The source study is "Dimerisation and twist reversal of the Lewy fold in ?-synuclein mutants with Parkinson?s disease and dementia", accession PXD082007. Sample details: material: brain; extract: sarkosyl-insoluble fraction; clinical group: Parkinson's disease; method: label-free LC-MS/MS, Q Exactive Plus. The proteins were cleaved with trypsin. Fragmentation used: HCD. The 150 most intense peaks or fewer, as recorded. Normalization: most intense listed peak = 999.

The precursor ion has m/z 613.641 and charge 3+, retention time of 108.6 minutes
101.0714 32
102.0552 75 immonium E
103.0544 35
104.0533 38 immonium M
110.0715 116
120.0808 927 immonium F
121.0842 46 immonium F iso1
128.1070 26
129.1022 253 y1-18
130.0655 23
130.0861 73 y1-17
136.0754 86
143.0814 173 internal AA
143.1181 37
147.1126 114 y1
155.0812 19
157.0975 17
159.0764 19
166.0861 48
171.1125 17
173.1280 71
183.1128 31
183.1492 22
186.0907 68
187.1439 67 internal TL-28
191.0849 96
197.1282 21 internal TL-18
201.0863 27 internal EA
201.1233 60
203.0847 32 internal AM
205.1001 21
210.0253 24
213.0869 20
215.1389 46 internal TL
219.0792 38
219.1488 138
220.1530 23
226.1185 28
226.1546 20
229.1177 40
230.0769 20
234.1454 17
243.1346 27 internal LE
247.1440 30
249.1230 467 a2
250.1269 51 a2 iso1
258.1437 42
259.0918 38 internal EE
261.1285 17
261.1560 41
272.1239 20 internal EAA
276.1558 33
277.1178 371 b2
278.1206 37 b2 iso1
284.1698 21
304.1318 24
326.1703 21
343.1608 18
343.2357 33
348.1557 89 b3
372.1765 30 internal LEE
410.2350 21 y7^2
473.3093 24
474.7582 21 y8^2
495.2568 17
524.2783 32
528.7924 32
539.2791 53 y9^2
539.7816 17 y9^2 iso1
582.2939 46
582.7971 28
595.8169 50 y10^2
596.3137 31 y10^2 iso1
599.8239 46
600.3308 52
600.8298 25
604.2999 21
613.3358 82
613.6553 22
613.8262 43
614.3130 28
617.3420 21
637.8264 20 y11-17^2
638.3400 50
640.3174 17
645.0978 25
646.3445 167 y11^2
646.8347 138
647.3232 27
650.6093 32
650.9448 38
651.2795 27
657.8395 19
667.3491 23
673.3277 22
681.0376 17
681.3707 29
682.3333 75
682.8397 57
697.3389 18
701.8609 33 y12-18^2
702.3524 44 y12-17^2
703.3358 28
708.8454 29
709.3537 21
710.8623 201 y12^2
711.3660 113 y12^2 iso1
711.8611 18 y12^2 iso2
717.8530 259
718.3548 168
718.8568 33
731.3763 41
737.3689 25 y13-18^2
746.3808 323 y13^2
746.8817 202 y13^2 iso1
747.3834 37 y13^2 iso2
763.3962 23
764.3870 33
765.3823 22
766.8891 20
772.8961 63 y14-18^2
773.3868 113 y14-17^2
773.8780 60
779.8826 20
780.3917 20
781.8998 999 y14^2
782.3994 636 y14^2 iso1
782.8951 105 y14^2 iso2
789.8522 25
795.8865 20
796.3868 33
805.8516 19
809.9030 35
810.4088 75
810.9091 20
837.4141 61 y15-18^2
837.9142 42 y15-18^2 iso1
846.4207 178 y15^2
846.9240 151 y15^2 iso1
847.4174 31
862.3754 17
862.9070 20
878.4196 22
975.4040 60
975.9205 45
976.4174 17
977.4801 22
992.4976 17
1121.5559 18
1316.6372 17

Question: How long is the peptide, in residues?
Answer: Number of residues: 16.

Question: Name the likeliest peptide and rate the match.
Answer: FEAAETLEEAAMRSRK (high)

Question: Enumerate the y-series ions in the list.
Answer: y1, y7, y8, y9, y10, y11, y12, y13, y14 and y15.

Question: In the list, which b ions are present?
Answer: b2 and b3.

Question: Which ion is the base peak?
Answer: Identity of m/z 781.8998: y14^2 - the last 14 residues (AAETLEEAAMRSRK), charge 2+.